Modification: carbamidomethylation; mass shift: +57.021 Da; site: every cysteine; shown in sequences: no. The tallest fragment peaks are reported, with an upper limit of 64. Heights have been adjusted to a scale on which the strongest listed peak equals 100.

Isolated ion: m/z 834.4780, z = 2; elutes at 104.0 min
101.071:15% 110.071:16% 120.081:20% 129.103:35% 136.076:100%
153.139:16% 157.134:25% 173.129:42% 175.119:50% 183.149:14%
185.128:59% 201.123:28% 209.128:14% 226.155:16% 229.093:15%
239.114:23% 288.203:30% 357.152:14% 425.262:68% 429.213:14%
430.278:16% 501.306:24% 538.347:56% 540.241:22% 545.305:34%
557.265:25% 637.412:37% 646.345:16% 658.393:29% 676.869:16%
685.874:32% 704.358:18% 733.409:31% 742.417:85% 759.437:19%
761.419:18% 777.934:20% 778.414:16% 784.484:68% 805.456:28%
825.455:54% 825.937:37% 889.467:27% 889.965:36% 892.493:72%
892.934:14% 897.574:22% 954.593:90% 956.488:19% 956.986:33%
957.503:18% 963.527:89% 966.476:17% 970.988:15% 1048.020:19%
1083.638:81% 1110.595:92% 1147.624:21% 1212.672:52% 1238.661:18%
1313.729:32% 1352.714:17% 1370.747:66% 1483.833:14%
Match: LALGTEEGLFVIHLR, probability 99%
Calculated mass: 1666.9406 Da | Precursor error: +0.5 ppm | Matched intensity: 44% | Taxon: Homo sapiens | Observed mass: 1666.941 Da | Order not shown by the fragments: none
Fragment assignments: 175.119 [y1+]; 288.203 [y2+]; 425.262 [y3+]; 538.347 [y4+]; 637.412 [y5+]; 784.484 [y6+]; 897.574 [y7+]; 954.593 [y8+]; 1083.638 [y9+]; 1212.672 [y10+]; 1313.729 [y11+]; 1370.747 [y12+]; 685.874 [y12++]; 1483.833 [y13+]; 742.417 [y13++]; 777.934 [y14++]; 185.128 [b2+]; 676.869 [y12-H2O++]; 733.409 [y13-H2O++]; 157.134 [a2+]; 110.071 [H immonium]; 120.081 [F immonium]

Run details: The biological source of the sample is Homo sapiens. Proteolysis: trypsin. Fragmented using HCD.